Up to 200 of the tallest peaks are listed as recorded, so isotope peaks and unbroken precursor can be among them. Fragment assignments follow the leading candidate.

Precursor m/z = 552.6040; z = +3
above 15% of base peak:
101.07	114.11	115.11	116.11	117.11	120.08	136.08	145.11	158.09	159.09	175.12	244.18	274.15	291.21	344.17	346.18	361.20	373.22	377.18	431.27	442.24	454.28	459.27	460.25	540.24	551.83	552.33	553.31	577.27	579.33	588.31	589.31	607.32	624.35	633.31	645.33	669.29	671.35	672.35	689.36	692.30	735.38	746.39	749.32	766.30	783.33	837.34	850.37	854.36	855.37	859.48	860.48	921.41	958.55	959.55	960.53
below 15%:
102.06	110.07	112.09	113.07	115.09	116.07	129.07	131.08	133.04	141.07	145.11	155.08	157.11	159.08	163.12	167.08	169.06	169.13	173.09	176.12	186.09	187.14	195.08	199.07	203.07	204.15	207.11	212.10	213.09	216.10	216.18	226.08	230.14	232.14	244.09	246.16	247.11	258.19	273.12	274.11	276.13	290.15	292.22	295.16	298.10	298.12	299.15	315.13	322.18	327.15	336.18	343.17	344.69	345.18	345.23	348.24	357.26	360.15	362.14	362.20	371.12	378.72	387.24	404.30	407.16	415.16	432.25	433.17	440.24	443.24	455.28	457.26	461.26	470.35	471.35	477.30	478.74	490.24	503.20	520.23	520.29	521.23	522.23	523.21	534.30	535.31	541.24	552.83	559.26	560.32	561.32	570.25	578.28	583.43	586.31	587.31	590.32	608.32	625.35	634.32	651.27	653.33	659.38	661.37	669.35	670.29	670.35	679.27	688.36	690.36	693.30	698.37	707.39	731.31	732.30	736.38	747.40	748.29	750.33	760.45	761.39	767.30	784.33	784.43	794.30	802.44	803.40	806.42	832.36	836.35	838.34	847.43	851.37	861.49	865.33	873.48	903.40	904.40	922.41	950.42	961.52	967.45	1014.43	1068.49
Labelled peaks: 175.12: y(1) | 290.15: y(2) | 377.18: y(3) | 540.24: y(4) | 669.29: y(5) | 783.33: y(6) | 854.36: y(7) | 967.45: y(8) | 1068.49: y(9) | 232.14: b(1) | 346.18: b(3) | 459.27: b(4) | 588.31: b(5) | 689.36: b(6) | 802.44: b(7) | 873.48: b(8) | 157.11: y(1)-H2O | 158.09: y(1)-NH3 | 273.12: y(2)-NH3 | 360.15: y(3)-NH3 | 522.23: y(4)-H2O | 523.21: y(4)-NH3 | 651.27: y(5)-H2O | 766.30: y(6)-NH3 | 836.35: y(7)-H2O | 837.34: y(7)-NH3 | 950.42: y(8)-NH3 | 671.35: b(6)-H2O | 784.43: b(7)-H2O | 204.15: a(1) | 431.27: a(4) | 560.32: a(5) | 661.37: a(6) | 315.13: internal ANE | 407.16: internal NEY | 457.26: internal IETI | 102.06: immonium E | 112.09: immonium R-NH3 | 136.08: immonium Y | 145.11: whole tag | 114.11: reporter | 115.11: reporter | 116.11: reporter | 117.11: reporter | 176.12: y(1) isotope | 541.24: y(4) isotope | 589.31: b(5) isotope | 590.32: b(5) 2nd isotope | 670.29: y(5) isotope | 672.35: b(6)-H2O isotope | 690.36: b(6) isotope | 767.30: y(6)-NH3 isotope | 784.33: y(6) isotope | 838.34: y(7)-NH3 isotope | 855.37: y(7) isotope
Call: (itraq4)-SGGIETIANEYSDR [0.99]
Mods: an iTRAQ 4-plex tag on the N-terminus
Share of listed intensity explained: 45%
Protein match: Heat shock 70 kDa protein 4L (Hspa4l, P48722)
Residues: 20-33
Neutral mass: 1654.790 Da
Residues whose order the peaks leave open: none

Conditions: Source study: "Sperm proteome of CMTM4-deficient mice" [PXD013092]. Sample source (organism): Mus musculus. Conditions of this sample: material: sperm; itraq mix: Cmtm4 knockout and wild type. The proteins were cleaved with trypsin. Instrument used: Q Exactive.